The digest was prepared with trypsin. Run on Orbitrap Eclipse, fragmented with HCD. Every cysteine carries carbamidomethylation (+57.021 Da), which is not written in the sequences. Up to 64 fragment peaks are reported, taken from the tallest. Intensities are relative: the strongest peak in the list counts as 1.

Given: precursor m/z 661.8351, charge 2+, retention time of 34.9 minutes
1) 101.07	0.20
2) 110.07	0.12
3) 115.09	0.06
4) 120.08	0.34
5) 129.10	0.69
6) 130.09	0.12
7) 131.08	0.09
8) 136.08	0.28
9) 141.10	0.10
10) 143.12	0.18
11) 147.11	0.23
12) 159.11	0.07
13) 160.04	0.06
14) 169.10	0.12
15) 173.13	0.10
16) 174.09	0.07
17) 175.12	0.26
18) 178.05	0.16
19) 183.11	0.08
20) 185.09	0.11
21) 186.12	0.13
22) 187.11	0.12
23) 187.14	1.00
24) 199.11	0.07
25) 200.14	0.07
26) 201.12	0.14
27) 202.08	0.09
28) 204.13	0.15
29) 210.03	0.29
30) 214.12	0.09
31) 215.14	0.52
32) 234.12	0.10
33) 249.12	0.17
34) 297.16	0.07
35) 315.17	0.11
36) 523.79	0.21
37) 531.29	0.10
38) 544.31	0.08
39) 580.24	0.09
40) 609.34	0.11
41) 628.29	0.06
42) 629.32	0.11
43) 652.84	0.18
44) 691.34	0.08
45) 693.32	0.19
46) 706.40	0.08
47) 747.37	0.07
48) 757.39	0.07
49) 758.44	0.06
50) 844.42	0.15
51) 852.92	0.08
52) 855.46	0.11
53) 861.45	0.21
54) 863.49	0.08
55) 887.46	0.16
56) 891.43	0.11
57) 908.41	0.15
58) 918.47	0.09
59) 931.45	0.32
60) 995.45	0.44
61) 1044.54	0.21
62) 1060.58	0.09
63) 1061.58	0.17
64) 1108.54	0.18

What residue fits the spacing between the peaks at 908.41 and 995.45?
For a gap of 87.04, the match is serine (S), with residue mass 87.03.

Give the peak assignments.
187.14 = a2, 215.14 = b2, 995.45 = y8, 931.45 = y8-CH4SO, 175.12 = y1, 1044.54 = y9-CH4SO, 101.07 = Q immonium, 693.32 = y5, 1108.54 = y9, 844.42 = y7-CH4SO, 908.41 = y7, 629.32 = y5-CH4SO, 580.24 = y4, 757.39 = y6-CH4SO

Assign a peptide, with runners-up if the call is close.
TLLSSQLEM(ox)ER
Est. probability: 99%

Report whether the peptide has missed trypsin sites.
No missed cleavages.